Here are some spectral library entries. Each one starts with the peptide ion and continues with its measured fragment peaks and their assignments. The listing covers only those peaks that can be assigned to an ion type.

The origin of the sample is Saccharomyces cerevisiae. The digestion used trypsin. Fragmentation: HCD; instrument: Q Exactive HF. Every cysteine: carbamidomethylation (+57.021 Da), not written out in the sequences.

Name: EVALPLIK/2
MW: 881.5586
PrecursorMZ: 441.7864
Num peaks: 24
129.102 11 y_1-H2O
130.087 6 y_1-NH3
147.113 11 y_1
157.134 13 internal AL-CO
183.149 13 internal LP-CO
185.128 5 internal AL
199.180 2 internal LI-CO
201.124 39 a_2
211.110 7 b_2-H2O
211.144 35 internal LP
227.175 1 internal LI
229.117 5 b_2
235.670 5 y_4++
242.186 4 y_2-H2O
260.197 25 y_2
282.144 9 b_3-H2O
282.181 7 internal ALP
324.228 18 internal LPL
373.281 6 y_3
395.268 11 internal ALPL
452.323 1 y_4-H2O
470.334 100 y_4
583.418 12 y_5
654.455 39 y_6
P(correct): 99%

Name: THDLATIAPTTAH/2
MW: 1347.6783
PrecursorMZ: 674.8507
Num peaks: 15
110.072 46 immonium H
156.077 50 y_1
239.114 100 b_2
310.149 33 y_3-H2O
354.141 44 b_3
467.222 14 b_4
510.268 18 a_5
526.263 57 y_5
538.263 15 b_5
597.300 29 y_6
639.316 14 b_6
734.387 14 b_7-H2O
823.435 19 b_8
882.472 17 y_9
1110.580 24 y_11
P(correct): 90%

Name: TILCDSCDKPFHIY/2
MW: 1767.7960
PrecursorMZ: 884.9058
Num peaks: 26
110.072 20 immonium H
133.043 7 immonium C(cam)
187.144 100 a_2
215.139 79 b_2
251.151 9 internal HI
274.121 13 internal LC
276.064 8 internal CD
295.167 9 y_2
328.223 15 b_3
382.186 12 internal PFH
389.149 16 internal LCD
432.225 13 y_3
495.275 10 internal PFHI
510.282 6 internal KPFH
676.346 25 y_5
721.291 13 y_11++
737.826 12 b_12++
777.840 21 y_12++
804.443 22 y_6
919.470 8 y_7
1079.504 7 y_8
1166.535 23 y_9
1281.552 24 y_10
1337.583 5 b_11
1441.586 35 y_11
1554.666 30 y_12
P(correct): 99%

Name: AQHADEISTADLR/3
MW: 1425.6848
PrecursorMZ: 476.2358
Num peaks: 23
110.072 39 immonium H
158.093 8 y_1-NH3
159.076 7 internal AD-CO
173.129 12 internal IS-CO
175.119 25 y_1
187.071 11 internal AD
189.087 5 internal ST
201.123 7 internal IS
209.103 8 internal HA
271.177 5 y_2-NH3
288.203 100 y_2
319.152 5 b_3-H2O
324.130 10 internal HAD
337.162 14 b_3
403.231 19 y_3
408.199 8 b_4
453.172 14 internal HADE
474.268 18 y_4
523.226 15 b_5
575.318 22 y_5
624.271 8 a_6
652.268 45 b_6
662.348 40 y_6
P(correct): 99%

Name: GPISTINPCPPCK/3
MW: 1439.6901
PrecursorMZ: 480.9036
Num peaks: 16
127.087 14 a_2
129.102 24 y_1-H2O
130.087 7 y_1-NH3
133.043 11 immonium C(cam)
147.113 11 y_1
155.082 20 b_2
240.171 7 a_3
268.165 8 b_3
307.143 10 y_2
355.145 6 internal PCP
379.670 14 y_6++
404.197 21 y_3
483.237 6 y_4-H2O
501.250 100 y_4
661.276 10 y_5
758.332 16 y_6
P(correct): 99%

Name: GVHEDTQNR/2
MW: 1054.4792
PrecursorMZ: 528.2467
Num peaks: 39
110.072 59 immonium H
112.087 1 immonium R-NH3
129.103 18 a_2
157.097 2 b_2
158.092 1 y_1-NH3
175.119 6 y_1
237.134 2 internal VH
239.114 5 internal HE-CO
249.098 5 internal HE-H2O
266.161 2 a_3
267.109 13 internal HE
272.135 3 y_2-NH3
276.146 20 b_3-H2O
289.161 2 y_2
294.156 18 b_3
364.124 2 internal HED-H2O
382.136 5 internal HED
395.205 2 a_4
417.220 3 y_3
423.198 4 b_4
432.191 7 b_8-H2O++
441.196 4 b_8++
441.691 4 y_7-NH3++
450.202 100 y_7++
499.736 3 y_8++
501.240 2 y_4-NH3
518.268 27 y_4
519.737 2 parent-NH3++
538.227 3 b_5
615.292 1 y_5-H2O
616.272 2 y_5-NH3
633.295 43 y_5
639.267 1 b_6
744.326 7 y_6-H2O
745.319 4 y_6-NH3
762.339 75 y_6
881.379 1 b_8
882.371 1 y_7-NH3
899.398 19 y_7
P(correct): 99%